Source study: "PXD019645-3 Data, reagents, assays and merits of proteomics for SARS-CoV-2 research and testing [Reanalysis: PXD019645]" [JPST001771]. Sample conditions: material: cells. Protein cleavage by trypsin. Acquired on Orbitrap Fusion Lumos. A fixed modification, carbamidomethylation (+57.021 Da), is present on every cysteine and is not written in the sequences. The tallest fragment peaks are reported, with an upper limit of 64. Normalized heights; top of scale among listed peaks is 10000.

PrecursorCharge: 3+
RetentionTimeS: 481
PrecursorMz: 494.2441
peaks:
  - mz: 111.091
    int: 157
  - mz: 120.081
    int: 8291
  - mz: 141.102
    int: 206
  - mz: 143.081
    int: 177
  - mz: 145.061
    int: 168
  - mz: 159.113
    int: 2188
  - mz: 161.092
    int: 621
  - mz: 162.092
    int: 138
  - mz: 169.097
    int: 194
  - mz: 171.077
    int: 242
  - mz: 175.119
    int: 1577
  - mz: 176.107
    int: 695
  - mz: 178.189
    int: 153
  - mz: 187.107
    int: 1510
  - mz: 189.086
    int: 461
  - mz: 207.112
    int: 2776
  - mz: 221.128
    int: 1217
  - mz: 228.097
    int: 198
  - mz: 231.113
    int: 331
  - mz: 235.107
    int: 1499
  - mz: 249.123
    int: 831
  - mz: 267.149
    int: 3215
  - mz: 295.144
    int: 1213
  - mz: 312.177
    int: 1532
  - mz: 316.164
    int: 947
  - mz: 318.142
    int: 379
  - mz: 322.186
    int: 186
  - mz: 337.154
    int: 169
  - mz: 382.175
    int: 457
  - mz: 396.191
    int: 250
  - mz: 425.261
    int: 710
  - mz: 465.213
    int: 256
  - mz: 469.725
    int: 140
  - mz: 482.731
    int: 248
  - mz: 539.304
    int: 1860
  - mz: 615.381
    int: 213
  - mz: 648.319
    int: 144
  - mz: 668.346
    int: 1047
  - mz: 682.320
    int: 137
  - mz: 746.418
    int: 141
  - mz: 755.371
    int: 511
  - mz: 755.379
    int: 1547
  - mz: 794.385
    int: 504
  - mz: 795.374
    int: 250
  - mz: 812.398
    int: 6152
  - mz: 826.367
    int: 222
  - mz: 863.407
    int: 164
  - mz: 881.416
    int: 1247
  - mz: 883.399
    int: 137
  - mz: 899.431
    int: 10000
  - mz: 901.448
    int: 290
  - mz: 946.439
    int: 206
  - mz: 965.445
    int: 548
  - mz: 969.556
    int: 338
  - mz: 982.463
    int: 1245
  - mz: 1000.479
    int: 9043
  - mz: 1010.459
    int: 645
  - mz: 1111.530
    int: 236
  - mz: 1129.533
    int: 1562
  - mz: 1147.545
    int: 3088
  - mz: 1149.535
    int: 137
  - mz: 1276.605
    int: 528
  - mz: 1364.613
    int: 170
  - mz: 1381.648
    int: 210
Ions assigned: 120.08 imm(F); 145.06 internal-SG; 159.11 a2; 161.09 internal-TS-CO; 169.10 b2-H2O; 171.08 internal-TS-H2O; 175.12 y1; 187.11 b2; 189.09 internal-TS; 207.11 internal-SF-CO; 221.13 internal-FT-CO; 231.11 internal-FT-H2O; 235.11 internal-SF; 249.12 internal-FT; 267.15 internal-FF-CO; 295.14 internal-FF; 312.18 y2; 316.16 b3-H2O; 382.18 internal-SFF; 396.19 internal-FFT; 425.26 y3; 539.30 y4; 668.35 y5; 682.32 y12-H2O^2; 755.38 y6; 794.39 y7-H2O; 812.40 y7; 881.42 y8-H2O; 899.43 y8; 982.46 y9-H2O; 1000.48 y9; 1129.53 y10-H2O; 1147.55 y10; 1276.61 y11-H2O; 1364.61 y12-NH3; 1381.65 y12
Candidate peptides:
* VSFFTSGSENLHR: confident, 99%
Molecular formula: C65H97N19O21 | Theoretical neutral mass: 1479.7106 Da | Mass error: -0.1 ppm | Intensity explained: 90% | Precursor neutral mass: 1479.710 Da